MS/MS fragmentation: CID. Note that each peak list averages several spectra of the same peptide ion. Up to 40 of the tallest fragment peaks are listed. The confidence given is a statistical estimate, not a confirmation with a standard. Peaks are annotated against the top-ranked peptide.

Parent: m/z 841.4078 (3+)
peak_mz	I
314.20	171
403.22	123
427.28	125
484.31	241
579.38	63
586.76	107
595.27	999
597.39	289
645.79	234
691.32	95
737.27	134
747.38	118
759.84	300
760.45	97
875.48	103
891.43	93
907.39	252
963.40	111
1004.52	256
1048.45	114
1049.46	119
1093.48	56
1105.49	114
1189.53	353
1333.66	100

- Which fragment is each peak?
  y3 +VER (403.22) | y6 +NMV (747.38) | y7 +C[+57.0215] (907.39) | y10 +PGQ (1189.53) | y10^2 (595.27) | y11^2 +T (645.79) | y13^2 +PM (759.84) | y16^2 +YDE (963.40) | y18^2 +GI (1048.45) | b3 +SLI (314.20) | b4 +I (427.28) | b5 +G (484.31) | b6 +I (597.39) | b7 +Y (760.45) | b8 +D (875.48) | b9 +E (1004.52) | b12 +PMT (1333.66) | y10-NH3^2 (586.76) | b6-H2O (579.38)

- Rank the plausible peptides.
  SLIIGIYDEPMTPGQC[+57.0215]NMVVER (near certain, 99%)

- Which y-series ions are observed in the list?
  y3, y6, y7, y10, y11, y13, y16 and y18.